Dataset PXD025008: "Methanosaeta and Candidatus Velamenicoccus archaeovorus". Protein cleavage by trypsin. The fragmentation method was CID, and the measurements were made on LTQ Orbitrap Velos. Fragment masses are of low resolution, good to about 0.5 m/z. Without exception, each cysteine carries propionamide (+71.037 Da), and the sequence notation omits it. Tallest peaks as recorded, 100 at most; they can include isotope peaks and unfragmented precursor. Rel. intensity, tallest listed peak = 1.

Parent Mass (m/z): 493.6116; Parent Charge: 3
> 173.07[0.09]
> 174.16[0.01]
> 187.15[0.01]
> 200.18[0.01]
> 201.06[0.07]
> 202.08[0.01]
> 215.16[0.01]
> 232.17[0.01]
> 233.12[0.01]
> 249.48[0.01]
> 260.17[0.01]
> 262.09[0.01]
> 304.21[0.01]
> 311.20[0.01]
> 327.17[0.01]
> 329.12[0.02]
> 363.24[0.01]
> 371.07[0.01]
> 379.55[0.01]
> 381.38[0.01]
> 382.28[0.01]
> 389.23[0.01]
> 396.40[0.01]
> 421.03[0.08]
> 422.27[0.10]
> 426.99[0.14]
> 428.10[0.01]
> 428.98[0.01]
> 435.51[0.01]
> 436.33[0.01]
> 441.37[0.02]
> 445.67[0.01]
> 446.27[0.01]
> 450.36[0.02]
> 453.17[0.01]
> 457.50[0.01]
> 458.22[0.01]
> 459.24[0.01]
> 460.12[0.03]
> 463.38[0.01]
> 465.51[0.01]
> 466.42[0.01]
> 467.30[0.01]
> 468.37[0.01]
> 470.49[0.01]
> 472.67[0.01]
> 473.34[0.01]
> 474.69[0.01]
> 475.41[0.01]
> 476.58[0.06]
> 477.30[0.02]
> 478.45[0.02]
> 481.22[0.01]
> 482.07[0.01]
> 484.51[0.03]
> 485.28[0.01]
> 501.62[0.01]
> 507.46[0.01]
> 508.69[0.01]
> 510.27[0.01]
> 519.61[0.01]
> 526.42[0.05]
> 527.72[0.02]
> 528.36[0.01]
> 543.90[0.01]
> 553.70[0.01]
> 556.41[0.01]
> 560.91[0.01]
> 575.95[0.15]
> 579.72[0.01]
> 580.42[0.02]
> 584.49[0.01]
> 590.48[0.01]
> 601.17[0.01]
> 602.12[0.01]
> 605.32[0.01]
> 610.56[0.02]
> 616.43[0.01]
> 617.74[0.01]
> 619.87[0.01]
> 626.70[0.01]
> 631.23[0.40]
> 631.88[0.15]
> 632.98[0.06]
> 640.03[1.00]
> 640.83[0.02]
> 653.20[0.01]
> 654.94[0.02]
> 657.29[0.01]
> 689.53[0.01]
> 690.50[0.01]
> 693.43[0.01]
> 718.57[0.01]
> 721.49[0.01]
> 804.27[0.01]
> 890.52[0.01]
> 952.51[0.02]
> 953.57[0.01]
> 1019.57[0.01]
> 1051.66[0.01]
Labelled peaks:
173.07  a2
201.06  b2
426.99  y11^3+
460.12  y12^3+
476.58  y8^2+
526.42  y9^2+
575.95  y10^2+
610.56  b11^2+
631.23  y11-18^2+ or y11-17^2+
640.03  y11^2+
952.51  y8
953.57  y8 M+1
Best match: TVQVVPHITDEIK, probability 0.99
Precursor mass error: -0.7 ppm | Explained intensity: 66% | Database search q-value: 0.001 | Measured neutral mass: 1477.813 Da